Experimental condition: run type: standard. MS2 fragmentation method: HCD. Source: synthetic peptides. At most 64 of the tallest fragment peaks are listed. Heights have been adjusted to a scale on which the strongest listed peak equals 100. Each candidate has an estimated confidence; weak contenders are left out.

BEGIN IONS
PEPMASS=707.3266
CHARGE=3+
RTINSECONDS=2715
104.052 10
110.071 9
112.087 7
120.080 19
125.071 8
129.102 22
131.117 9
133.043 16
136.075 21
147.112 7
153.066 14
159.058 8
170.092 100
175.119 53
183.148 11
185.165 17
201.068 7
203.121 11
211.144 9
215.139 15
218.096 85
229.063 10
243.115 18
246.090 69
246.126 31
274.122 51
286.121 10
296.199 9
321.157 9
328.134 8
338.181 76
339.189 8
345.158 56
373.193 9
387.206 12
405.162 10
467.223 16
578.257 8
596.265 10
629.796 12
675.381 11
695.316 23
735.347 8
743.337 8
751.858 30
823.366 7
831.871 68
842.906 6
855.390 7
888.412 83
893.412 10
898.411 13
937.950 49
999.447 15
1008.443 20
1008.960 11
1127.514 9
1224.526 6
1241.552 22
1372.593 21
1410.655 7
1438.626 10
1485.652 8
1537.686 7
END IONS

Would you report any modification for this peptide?
Yes. Present: carbamidomethylation on C5.

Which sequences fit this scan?
NMVLC[+57.0215]LMNQTYREEYR 99%

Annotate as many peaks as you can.
Imm-M 104.052, Imm-R-NH3 112.087, Imm-C(cam) 133.043, Imm-Y 136.075, y1 175.119, a2 218.096, b2-NH3 229.063, b2 246.090, int. LC[+57.0215]-CO 246.126, int. LC[+57.0215] 274.122, y2-NH3 321.157, b3-NH3 328.134, y2 338.181, b3 345.158, int. VLC[+57.0215] 373.193, int. LC[+57.0215]L 387.206, int. C[+57.0215]LM 405.162, y3 467.223, y4-H2O 578.257, y4 596.265, y9 2+ 629.796, y10 2+ 695.316, y5-NH3 735.347, y11-NH3 2+ 743.337, y11 2+ 751.858, y12-NH3 2+ 823.366, y12 2+ 831.871, y13 2+ 888.412, y6-NH3 898.411, y14 2+ 937.950, y7-NH3 999.447, y8-NH3 1127.514, y9-NH3 1241.552, y10-NH3 1372.593

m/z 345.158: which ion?
Assignment for m/z 345.158: b3, i.e. the first 3 residues (NMV), charge 1+.

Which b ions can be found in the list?
b2 and b3.

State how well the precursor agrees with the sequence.
By calculation the m/z is 707.3289, which means an error of -3.3 ppm.